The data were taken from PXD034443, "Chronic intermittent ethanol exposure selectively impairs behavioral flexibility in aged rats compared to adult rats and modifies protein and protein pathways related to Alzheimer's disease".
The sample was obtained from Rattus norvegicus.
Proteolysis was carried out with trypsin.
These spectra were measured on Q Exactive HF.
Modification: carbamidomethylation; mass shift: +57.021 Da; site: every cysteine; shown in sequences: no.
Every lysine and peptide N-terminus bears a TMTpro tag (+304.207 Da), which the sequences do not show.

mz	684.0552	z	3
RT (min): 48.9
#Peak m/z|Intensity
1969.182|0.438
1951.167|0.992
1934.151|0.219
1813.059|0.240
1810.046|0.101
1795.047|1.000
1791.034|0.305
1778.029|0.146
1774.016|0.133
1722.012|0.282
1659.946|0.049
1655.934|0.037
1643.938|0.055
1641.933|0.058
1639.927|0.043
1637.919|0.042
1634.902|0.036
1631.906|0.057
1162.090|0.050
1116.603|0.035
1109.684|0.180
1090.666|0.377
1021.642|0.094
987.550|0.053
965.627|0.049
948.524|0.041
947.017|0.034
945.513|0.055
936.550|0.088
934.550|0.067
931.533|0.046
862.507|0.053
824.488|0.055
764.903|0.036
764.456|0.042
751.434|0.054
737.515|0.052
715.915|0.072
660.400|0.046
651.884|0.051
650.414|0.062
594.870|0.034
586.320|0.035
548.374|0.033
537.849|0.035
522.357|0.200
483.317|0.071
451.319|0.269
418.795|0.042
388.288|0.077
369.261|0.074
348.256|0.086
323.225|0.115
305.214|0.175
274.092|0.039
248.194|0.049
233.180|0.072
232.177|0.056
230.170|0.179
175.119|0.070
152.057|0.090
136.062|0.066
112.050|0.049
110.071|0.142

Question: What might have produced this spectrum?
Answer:
- KVEGS(+79.97)PNQAK, high

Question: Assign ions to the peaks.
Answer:
cleaved tag 305.214
b(1)(2+) 369.261
b(2)(2+) 418.795
y(1) 451.319
b(3)(2+) 483.317
y(2) 522.357
b(5)-18(2+) 586.320
b(6)-98(2+) 594.870
y(3) 650.414
b(7)-98(2+) 651.884
b(8)-98(2+) 715.915
b(1) 737.515
b(9)-98(2+) 751.434
y(4) 764.456
b(8)(2+) 764.903
b(3) 965.627
y(7)-98 987.550
y(8)-98 1116.603

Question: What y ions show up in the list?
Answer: y1, y2, y3 and y4.

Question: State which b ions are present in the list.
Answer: b1, b2, b3 and b8.

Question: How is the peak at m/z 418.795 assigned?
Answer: For m/z 418.795, the assignment is b(2)(2+): the first 2 residues (KV), charge 2+.